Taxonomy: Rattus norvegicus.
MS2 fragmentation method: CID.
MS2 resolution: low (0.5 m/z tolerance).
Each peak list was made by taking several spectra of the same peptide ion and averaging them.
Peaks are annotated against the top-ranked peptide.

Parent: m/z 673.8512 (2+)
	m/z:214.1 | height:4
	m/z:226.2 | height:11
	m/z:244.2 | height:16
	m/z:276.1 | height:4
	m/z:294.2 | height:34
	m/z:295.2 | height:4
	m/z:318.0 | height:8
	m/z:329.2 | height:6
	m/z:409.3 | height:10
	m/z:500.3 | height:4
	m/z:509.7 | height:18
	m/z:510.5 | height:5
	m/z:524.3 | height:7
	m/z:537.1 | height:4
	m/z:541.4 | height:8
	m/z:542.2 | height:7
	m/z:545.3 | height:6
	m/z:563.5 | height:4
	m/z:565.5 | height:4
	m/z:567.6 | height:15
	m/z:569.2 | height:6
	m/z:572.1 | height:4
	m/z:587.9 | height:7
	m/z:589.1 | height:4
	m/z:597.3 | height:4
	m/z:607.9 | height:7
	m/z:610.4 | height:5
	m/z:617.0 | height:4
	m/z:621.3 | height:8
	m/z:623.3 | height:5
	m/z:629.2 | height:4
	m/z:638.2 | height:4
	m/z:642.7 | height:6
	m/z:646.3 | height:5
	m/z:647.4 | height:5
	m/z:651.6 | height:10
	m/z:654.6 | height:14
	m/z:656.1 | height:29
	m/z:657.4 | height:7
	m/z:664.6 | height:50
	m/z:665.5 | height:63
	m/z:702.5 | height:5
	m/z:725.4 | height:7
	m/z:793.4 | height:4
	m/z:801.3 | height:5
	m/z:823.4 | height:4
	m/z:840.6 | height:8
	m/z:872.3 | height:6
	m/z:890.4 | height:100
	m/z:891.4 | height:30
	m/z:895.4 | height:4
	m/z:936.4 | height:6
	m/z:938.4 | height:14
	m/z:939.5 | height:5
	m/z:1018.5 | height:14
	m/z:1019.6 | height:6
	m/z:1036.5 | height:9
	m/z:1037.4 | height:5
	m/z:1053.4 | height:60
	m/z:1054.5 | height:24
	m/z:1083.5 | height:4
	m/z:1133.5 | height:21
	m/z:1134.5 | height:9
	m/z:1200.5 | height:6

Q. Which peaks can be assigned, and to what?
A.
  294.2 y2 +FK
  409.3 y3 +D
  524.3 y4 +D
  623.3 y5 +V
  793.4 y7 +GL
  890.4 y8 +P
  1018.5 y9 +K
  509.7 y9^2+
  1133.5 y10 +D
  567.6 y10^2+
  617.0 y11^2+ +V
  214.1 b2 +NV
  329.2 b3 +D
  823.4 b8
  938.4 b9 +D
  1053.4 b10 +D
  1200.5 b11 +F
  276.1 y2-H2O
  872.3 y8-H2O
  537.1 b5-NH3
  1036.5 b10-NH3
  664.6 precursor-H2O^2+
  891.4 y8 isotope
  939.5 b9 isotope
  1019.6 y9 isotope
  1037.4 b10-NH3 isotope
  1054.5 b10 isotope
  1134.5 y10 isotope

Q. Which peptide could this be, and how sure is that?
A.
  NVDKPGLVDDFK (almost certain)